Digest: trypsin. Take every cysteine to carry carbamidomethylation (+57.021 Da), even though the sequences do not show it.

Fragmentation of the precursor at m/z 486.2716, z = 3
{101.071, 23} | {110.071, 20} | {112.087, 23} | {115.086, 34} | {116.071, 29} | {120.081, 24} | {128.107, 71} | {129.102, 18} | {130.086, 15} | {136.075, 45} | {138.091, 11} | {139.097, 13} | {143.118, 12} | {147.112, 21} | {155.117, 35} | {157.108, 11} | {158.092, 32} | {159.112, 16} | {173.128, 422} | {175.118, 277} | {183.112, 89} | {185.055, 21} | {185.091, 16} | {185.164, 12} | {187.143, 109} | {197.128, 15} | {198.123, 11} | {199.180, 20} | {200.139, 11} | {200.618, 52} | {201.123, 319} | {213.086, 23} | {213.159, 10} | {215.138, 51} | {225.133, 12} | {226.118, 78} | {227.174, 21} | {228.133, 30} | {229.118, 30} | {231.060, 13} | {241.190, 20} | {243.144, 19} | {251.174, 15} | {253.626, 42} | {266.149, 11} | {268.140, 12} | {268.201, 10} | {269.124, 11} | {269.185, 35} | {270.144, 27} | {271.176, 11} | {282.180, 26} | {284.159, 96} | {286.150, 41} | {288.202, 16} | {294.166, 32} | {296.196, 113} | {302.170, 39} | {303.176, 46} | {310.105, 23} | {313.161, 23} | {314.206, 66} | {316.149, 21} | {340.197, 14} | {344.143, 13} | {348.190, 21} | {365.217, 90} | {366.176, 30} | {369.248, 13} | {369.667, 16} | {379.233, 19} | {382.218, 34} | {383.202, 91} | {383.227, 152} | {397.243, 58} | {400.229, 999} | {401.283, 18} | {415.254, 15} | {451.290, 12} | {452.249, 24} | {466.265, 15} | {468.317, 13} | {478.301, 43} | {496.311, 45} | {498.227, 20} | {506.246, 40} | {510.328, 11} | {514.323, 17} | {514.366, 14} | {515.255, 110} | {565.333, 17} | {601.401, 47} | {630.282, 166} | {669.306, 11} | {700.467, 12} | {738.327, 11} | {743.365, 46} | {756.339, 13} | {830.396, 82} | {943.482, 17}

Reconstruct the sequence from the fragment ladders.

The precursor m/z of 486.2716 at charge 3+ translates to a neutral mass of 1455.793 Da.

y series, C-terminal end first, starting from the mass of water plus a proton (19.018):
y1 175.118: +156.100 = R
y2 303.176: +128.058 = Q
y3 400.229: +97.053 = P
y4 515.255: +115.026 = D
y5 630.282: +115.027 = D
y6 743.365: +113.083 = L/I
y7 830.396: +87.031 = S
y8 943.482: +113.086 = L/I
Gap from the last y ion to MH+: 513.32 = an unassigned stretch

b fragments, read from the N-terminus, starting with one proton (1.007):
b2 201.123: +200.116 = a gap (could be L/I + S, or T + V, in either order)
b3 314.206: +113.083 = L/I
b5 514.323: +200.117 = a gap (could be L/I + S, or T + V, in either order)

These steps get as far as {200.116}L{200.117}LSLDDPQR, leaving the gaps open. I and L are not distinguished.

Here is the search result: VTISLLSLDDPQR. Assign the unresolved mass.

The gap of 200.116 is VT, calculated 200.116.
The gap of 200.117 is SL, calculated 200.116.
Whole peptide: calculated 1455.793 Da, measured 1455.793.

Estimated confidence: 99%
What each peak is:
- 101.071: imm. Q
- 112.087: imm. R-NH3
- 157.108: y1-H2O+
- 158.092: y1-NH3+
- 173.128: a2+
- 175.118: y1+
- 183.112: b2-H2O+
- 185.091: int(DP-CO)
- 187.143: int(TI-CO)
- 197.128: int(TI-H2O)
- 198.123: int(PQ-CO)
- 199.180: int(LL-CO)
- 200.618: y3++
- 201.123: b2+
- 213.086: int(DP)
- 215.138: int(TI)
- 226.118: int(PQ)
- 227.174: int(LL)
- 229.118: int(LD)
- 231.060: int(DD)
- 284.159: int(TIS-H2O)
- 286.150: y2-NH3+
- 296.196: b3-H2O+
- 302.170: int(TIS)
- 303.176: y2+
- 314.206: b3+
- 316.149: int(SLD)
- 344.143: int(LDD)
- 382.218: y3-H2O+
- 383.202: y3-NH3+
- 383.227: b4-H2O+
- 400.229: y3+
- 415.254: int(TISL)
- 496.311: b5-H2O+
- 498.227: y4-NH3+
- 514.323: b5+
- 515.255: y4+
- 630.282: y5+
- 743.365: y6+
- 830.396: y7+
- 943.482: y8+